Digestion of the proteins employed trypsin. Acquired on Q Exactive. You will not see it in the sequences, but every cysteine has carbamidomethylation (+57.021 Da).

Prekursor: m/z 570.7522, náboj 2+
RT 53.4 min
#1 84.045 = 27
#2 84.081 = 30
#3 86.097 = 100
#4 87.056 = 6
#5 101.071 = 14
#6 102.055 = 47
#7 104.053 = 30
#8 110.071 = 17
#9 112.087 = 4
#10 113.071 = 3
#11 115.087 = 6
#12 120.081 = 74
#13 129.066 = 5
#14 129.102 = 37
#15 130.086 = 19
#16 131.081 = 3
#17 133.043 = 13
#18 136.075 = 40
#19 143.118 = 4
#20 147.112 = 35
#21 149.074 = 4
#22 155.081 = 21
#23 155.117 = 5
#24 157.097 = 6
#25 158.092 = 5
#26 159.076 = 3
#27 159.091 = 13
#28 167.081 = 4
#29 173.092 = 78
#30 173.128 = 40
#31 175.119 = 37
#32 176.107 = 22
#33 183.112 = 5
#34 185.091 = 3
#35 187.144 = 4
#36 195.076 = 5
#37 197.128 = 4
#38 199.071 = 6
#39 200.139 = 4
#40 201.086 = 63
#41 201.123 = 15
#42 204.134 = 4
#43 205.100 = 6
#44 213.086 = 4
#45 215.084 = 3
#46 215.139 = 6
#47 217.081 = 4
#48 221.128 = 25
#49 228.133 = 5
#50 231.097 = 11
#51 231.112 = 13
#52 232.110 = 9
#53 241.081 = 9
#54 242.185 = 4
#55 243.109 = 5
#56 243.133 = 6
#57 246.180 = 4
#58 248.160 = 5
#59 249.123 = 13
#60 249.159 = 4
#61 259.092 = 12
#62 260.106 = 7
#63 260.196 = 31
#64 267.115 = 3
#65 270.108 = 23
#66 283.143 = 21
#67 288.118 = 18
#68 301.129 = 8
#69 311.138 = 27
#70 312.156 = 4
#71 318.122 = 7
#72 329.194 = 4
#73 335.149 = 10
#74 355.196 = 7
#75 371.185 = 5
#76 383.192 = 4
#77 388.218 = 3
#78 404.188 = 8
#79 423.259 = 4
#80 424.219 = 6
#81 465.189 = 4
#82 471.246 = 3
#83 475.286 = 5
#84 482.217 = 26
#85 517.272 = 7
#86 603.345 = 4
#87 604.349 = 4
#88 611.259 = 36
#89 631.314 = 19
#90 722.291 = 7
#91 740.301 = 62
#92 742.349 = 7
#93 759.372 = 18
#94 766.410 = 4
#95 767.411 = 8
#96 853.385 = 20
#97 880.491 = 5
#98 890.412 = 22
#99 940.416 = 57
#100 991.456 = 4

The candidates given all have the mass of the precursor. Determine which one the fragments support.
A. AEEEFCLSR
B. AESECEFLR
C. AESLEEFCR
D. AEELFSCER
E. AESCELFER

The answer is C, AESLEEFCR.

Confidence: very high, 99%
Ion assignments: 84.045 is immonium E-18, 86.097 is immonium L/I, 102.055 is immonium E, 112.087 is immonium R-17, 120.081 is immonium F, 133.043 is immonium C(cam), 158.092 is y1-17, 173.092 is a2, 173.128 is internal SL-28, 175.119 is y1, 183.112 is internal SL-18, 199.071 is internal ES-18, 201.086 is b2, 201.123 is internal SL, 215.139 is internal LE-28, 217.081 is internal ES, 231.097 is internal EE-28, 241.081 is internal EE-18, 243.133 is internal LE, 259.092 is internal EE, 270.108 is b3-18, 288.118 is b3, 318.122 is y2-17, 335.149 is y2, 383.192 is b4-18, 465.189 is y3-17, 482.217 is y3, 611.259 is y4, 722.291 is y5-18, 740.301 is y5, 853.385 is y6, 940.416 is y7